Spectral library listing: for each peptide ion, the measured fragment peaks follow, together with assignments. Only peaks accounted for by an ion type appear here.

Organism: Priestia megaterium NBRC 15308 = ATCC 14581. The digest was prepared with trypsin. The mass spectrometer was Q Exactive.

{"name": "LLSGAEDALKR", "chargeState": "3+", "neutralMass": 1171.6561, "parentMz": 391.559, "mz": [84.045, 84.081, 86.097, 101.071, 102.055, 112.087, 117.066, 129.066, 145.061, 158.093, 173.092, 175.119, 198.087, 199.180, 201.087, 216.098, 227.065, 227.175, 244.170, 245.077, 286.186, 303.213, 316.113, 416.297, 487.334, 585.336, 602.361, 713.392, 731.403, 802.441, 859.460, 946.493], "intensity": [2, 2, 100, 4, 5, 1, 6, 4, 20, 1, 4, 21, 2, 37, 5, 7, 1, 5, 3, 1, 2, 7, 2, 6, 20, 2, 21, 14, 12, 7, 7, 3], "annotation": ["Imm-E-H2O", "Imm-K-NH3", "Imm-L/I", "GA-CO internal", "Imm-E", "Imm-R-NH3", "SG-CO internal", "GA internal", "SG internal", "y_1-NH3", "AE-CO internal", "y_1", "SGA-H2O internal", "a_2", "AE internal", "SGA internal", "ED-H2O internal", "b_2", "y_4^2", "ED internal", "y_2-NH3", "y_2", "AED internal", "y_3", "y_4", "y_5-NH3", "y_5", "y_6-H2O", "y_6", "y_7", "y_8", "y_9"]}
How sure: secure

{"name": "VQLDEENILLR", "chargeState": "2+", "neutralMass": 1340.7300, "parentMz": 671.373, "mz": [112.087, 157.108, 158.092, 175.119, 200.139, 211.107, 228.134, 288.203, 401.285, 628.414, 757.455, 886.493, 1001.526, 1114.608, 1224.658], "intensity": [13, 9, 14, 97, 10, 67, 100, 11, 25, 23, 31, 34, 33, 42, 15], "annotation": ["Imm-R-NH3", "y_1-H2O", "y_1-NH3", "y_1", "a_2", "b_2-NH3", "b_2", "y_2", "y_3", "y_5", "y_6", "y_7", "y_8", "y_9", "y_10-H2O"]}
How sure: secure